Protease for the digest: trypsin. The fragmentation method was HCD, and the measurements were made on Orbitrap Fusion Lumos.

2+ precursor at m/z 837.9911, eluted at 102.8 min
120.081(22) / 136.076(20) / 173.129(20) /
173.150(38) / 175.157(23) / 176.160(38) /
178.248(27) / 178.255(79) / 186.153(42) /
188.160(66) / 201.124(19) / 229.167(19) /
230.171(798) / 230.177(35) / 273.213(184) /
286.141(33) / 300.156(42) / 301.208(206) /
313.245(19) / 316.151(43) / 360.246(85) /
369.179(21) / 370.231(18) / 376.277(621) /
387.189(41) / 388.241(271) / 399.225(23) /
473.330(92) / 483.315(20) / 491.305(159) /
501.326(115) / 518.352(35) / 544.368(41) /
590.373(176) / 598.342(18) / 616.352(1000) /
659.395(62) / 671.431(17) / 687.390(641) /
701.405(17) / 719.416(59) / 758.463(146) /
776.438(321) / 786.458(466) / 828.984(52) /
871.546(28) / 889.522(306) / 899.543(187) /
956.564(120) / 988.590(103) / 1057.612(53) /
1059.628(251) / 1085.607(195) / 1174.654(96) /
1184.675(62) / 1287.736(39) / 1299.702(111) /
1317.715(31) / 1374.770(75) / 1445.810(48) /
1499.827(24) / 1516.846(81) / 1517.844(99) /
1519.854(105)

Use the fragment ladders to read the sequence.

The 2+ precursor at m/z 837.9911 corresponds to a neutral mass of 1673.968 Da.

y ions in order from the C-terminus, measured from water plus a proton (19.018):
y1 376.277: +357.259 = K(+229.16)
y2 491.305: +115.028 = D
y3 590.373: +99.068 = V
y4 719.416: +129.043 = E
y5 776.438: +57.022 = G
y6 889.522: +113.084 = L/I
y7 988.590: +99.068 = V
y8 1059.628: +71.038 = A
y9 1174.654: +115.026 = D
y10 1287.736: +113.082 = L/I
y11 1374.770: +87.034 = S
MH+ - last y ion: 300.20 = A with the terminal +229.16

b series from the N-terminal end, starting value H+ (1.007):
b1 301.208: +300.201 = A with the terminal +229.16
b2 388.241: +87.033 = S
b3 501.326: +113.085 = L/I
b4 616.352: +115.026 = D
b5 687.390: +71.038 = A
b6 786.458: +99.068 = V
b7 899.543: +113.085 = L/I
b8 956.564: +57.021 = G
b9 1085.607: +129.043 = E
b10 1184.675: +99.068 = V
b11 1299.702: +115.027 = D
MH+ - H2O - last b ion: 357.26 = K(+229.16)

The sequence assigned to this spectrum is [+229.1629]-ASLDAVLGEVDK[+229.1629], and its computed mass is 1673.961 Da. The steps do not tell L from I, so the letters chosen there are not shown by the ladders.

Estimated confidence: confident, 99%
Peak annotations: {"y1": 376.277, "y2": 491.305, "y3": 590.373, "y4": 719.416, "y5": 776.438, "y6": 889.522, "y7": 988.590, "y8": 1059.628, "y9": 1174.654, "y10": 1287.736, "y11": 1374.770, "b1": 301.208, "b2": 388.241, "b3": 501.326, "b4": 616.352, "b5": 687.390, "b6": 786.458, "b7": 899.543, "b8": 956.564, "b9": 1085.607, "b10": 1184.675, "b11": 1299.702, "y4-18": 701.405, "b2-18": 370.231, "b3-18": 483.315, "b4-18": 598.342, "a1": 273.213, "a2": 360.246, "a3": 473.330, "a5": 659.395, "a6": 758.463, "a7": 871.546, "a9": 1057.612, "precursor-18(2+)": 828.984, "int SL-28": 173.129, "int SL": 201.124, "int DAV": 286.141, "int LDA": 300.156, "int SLD": 316.151, "int SLDA": 387.189, "int LDAV": 399.225, "cleaved tag": 230.171}